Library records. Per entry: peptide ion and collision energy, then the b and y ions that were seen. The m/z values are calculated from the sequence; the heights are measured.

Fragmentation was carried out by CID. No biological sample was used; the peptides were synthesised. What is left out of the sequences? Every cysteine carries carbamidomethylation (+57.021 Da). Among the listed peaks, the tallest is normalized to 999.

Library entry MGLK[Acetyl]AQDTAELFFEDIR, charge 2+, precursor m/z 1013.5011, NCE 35
288.203 80 y2
302.153 30 b3
403.230 90 y3
444.218 10 b8++
472.259 130 b4
479.737 10 b9++
532.273 190 y4
534.772 10 y8++
543.296 120 b5
544.258 20 b10++
570.290 20 y9++
620.814 10 y10++
671.354 160 b6
678.328 20 y11++
679.341 859 y5
742.357 40 y12++
777.875 10 y13++
786.381 240 b7
812.390 50 b14++
826.409 999 y6
862.928 170 y14++
869.903 140 b15++
887.429 90 b8
919.470 90 y15++
939.493 649 y7
947.981 80 y16++
958.466 170 b9
1068.536 480 y8
1087.509 230 b10
1139.573 440 y9
1200.593 460 b11
1240.621 430 y10
1347.661 410 b12
1355.648 649 y11
1483.706 539 y12
1494.730 130 b13
1554.743 599 y13
1623.772 100 b14
1724.849 20 y14
1738.799 150 b15
1851.883 60 b16

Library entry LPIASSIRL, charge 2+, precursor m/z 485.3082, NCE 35
211.144 140 b2
288.203 20 y2
324.228 90 b3
380.240 30 y7++
395.265 80 b4
401.287 30 y3
419.761 190 b8++
428.766 999 y8++
575.351 300 y5
646.388 420 y6
759.472 290 y7
838.515 10 b8
856.525 40 y8

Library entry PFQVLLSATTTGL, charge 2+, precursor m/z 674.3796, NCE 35
290.171 20 y3
373.187 40 b3
391.219 30 y4
472.255 40 b4
492.266 110 y5
563.304 140 y6
585.340 130 b5
650.336 849 y7
698.424 999 b6
763.420 130 y8
785.456 140 b7
856.493 90 b8
876.504 50 y9
957.540 50 b9
975.572 30 y10
1103.631 10 y11
1159.636 20 b11

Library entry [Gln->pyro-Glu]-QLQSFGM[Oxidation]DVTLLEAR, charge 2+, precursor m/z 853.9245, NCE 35
246.156 100 y2
353.182 130 b3
375.199 539 y3
440.214 80 b4
488.283 649 y4
532.276 10 y9++
560.787 20 y10++
587.282 90 b5
601.367 340 y5
634.321 50 y11++
644.304 110 b6
677.837 220 y12++
702.414 809 y6
741.867 180 y13++
791.339 160 b7
798.409 50 y14++
801.483 150 y7
906.366 120 b8
916.510 240 y8
1005.435 539 b9
1063.545 90 y9
1106.482 180 b10
1120.567 999 y10
1219.566 180 b11
1267.635 140 y11
1332.650 629 b12
1354.667 110 y12
1461.693 170 b13
1532.730 60 b14